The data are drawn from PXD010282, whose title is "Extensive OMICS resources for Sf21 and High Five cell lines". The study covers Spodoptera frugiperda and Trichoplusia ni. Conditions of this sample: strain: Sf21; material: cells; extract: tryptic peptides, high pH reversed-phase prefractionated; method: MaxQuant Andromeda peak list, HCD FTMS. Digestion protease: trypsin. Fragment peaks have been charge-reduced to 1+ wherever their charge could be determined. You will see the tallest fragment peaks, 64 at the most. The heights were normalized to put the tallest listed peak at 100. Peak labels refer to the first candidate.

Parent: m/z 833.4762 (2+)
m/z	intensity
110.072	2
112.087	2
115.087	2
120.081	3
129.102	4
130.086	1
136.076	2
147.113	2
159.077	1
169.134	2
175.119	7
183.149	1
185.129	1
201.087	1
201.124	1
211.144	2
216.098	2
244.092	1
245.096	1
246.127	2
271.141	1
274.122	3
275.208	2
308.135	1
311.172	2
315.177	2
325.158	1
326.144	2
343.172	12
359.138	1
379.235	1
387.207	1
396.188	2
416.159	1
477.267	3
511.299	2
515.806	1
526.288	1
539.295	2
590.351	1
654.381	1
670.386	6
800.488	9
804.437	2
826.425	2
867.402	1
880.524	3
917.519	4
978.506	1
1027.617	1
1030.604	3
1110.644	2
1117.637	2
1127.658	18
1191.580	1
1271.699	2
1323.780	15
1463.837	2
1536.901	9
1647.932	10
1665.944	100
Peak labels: 112.087 (Imm-R-NH3), 120.081 (Imm-F), 159.077 (a_2), 175.119 (y_1), 315.177 (a_3), 325.158 (b_3-H2O), 326.144 (b_3-NH3), 343.172 (b_3), 379.235 (internal-PPAI), 511.299 (a_5), 515.806 (b_10++), 539.295 (b_5), 804.437 (b_8), 917.519 (b_9), 1030.604 (b_10), 1117.637 (b_11), 1127.658 (y_10), 1323.780 (y_12), 1536.901 (y_14), 1665.944 (parent)
Shortlist:
1. EGRPVPPAILSQFVR (99%)
Molecular formula: C76H124N22O20
Bond coverage: 8 of 14
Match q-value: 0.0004
Neutral mass: 1664.938 Da
Order not fixed by the main ion series: G2-R3, P4-V5, P6-A8, Q12-V14